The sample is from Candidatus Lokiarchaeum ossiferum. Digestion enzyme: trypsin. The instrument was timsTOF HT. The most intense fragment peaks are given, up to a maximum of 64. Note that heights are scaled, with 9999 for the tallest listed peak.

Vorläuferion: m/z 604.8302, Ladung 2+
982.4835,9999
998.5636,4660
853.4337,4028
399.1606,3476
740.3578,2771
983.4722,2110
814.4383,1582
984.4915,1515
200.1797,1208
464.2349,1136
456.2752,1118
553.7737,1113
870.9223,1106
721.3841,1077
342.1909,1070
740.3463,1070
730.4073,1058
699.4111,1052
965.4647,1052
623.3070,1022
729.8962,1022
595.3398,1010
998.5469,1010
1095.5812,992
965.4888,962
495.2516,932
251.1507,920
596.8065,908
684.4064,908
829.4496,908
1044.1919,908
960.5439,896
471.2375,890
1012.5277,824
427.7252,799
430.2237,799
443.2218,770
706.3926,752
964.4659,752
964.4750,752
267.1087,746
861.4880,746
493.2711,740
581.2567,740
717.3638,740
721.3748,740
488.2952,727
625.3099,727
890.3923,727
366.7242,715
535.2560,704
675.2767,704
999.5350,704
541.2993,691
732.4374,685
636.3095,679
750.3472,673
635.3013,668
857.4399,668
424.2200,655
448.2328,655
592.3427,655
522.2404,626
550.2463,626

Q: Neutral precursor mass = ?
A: The value is 1207.646 Da, the product of (m/z − 1.00728) and 2.

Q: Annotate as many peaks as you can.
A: y3 = 399.16, y6 = 740.36, y7 = 853.43, y8 = 982.48, y9 = 1095.58, y8-H2O = 964.48, y8-NH3 = 965.46

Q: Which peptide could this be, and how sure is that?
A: LIEIDLLHEN - 99%